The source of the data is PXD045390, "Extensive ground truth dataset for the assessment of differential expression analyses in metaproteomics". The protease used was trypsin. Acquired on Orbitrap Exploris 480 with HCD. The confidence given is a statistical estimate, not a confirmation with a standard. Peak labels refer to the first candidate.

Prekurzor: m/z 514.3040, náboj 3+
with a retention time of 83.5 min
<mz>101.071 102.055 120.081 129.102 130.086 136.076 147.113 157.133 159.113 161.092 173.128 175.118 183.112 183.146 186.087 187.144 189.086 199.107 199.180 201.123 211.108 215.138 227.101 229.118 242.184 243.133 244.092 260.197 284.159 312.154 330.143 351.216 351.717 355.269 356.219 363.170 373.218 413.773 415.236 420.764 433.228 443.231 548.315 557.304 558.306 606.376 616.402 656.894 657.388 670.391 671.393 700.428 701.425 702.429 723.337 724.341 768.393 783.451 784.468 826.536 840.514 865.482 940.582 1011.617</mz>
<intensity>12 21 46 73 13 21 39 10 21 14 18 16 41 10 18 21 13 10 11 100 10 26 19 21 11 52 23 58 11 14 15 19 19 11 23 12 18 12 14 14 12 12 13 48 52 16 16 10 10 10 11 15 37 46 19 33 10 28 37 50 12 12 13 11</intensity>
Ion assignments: y1 = 147.113; y2 = 260.197; y5 = 616.402; y7 = 826.536; y7^2 = 413.773; y8 = 940.582; y9 = 1011.617; y11^2 = 606.376; y12^2 = 656.894; b2 = 229.118; y1-18 = 129.102; y1-17 = 130.086; y2-18 = 242.184; b2-18 = 211.108; b3-18 = 312.154; a1 = 102.055; a2 = 201.123; internal IIK = 355.269
Sequence: EVTSLANPIIKDIK
Certainty: 99%
PTMs: none; Intensity explained: 34%; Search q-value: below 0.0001; Order not shown by the fragments: E1-V2, S4-L5, P8-I9, I10-D12